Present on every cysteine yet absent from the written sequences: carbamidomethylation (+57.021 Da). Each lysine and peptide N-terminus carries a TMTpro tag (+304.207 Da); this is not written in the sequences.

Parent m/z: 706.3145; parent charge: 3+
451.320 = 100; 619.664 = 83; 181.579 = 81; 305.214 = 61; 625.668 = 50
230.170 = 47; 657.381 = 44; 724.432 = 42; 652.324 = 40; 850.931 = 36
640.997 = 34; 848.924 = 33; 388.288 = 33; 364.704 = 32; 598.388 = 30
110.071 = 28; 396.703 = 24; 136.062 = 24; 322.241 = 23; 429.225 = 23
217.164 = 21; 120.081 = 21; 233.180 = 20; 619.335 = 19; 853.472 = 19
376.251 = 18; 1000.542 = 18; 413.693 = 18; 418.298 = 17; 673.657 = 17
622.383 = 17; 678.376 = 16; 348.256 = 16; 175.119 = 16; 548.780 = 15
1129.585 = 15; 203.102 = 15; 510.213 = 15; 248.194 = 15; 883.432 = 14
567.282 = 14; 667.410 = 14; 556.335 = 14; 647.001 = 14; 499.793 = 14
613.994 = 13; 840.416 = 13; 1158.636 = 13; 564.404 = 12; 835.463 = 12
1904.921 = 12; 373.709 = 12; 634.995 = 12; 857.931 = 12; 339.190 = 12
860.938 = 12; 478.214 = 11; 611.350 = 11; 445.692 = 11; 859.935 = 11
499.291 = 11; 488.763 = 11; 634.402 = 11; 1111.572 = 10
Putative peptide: RM(ox)S(ph)DEFEGS(ph)FK (99%)
Precursor mass error: -0.8 ppm | Explained intensity: 27% | Organism: Mus musculus | Order taken from the database: R1-D4, F6-S9
Interpreted peaks: 451.320 = y1, 305.214 = intact tag, 724.432 = y4-H3PO4, 598.388 = y2, 396.703 = b4-H3PO4²⁺, 120.081 = imm(F), 853.472 = y5-H3PO4, 1000.542 = y6-H3PO4, 673.657 = parent-H3PO4³⁺, 1129.585 = y7-H3PO4, 510.213 = b5²⁺, 667.410 = y3-H3PO4, 339.190 = b3-H3PO4²⁺, 445.692 = b4²⁺

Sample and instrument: Organism: Mus musculus. The study asks how the Parkinson's disease-linked LRRK2 G2019S variant, and a kinase-dead D1994A mutant, change LRRK2 substrate phosphorylation in mouse bone marrow-derived macrophages after lysosomal damage. Wild-type and mutant macrophages, untreated or treated with LLOMe, were compared by TMTpro 16-plex proteomics and phosphoproteomics with four replicates per condition. Recorded for this sample: material: bone marrow-derived macrophages. Digestion protease: trypsin. Fragmentation was carried out by HCD, with Orbitrap Eclipse as the instrument.